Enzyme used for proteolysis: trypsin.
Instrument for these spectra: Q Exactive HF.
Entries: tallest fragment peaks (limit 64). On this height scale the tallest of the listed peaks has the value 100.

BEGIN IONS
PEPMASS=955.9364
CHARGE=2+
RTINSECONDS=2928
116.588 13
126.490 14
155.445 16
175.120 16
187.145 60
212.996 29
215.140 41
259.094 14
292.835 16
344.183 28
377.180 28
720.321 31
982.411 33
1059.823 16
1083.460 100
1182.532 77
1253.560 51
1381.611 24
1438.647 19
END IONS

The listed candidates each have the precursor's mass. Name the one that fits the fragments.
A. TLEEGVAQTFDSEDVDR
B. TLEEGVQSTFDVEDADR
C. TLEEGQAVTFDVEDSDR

It's C: TLEEGQAVTFDVEDSDR. Count of matched b and y ions: 8 for A, 5 for B and 11 for C.

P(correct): 0.99
Explained peaks:
1083.460 → y9
1182.532 → y10
187.145 → a2
1253.560 → y11
215.140 → b2
982.411 → y8
720.321 → y6
377.180 → y3
344.183 → b3
1381.611 → y12
1438.647 → y13
175.120 → y1
259.094 → int(EE)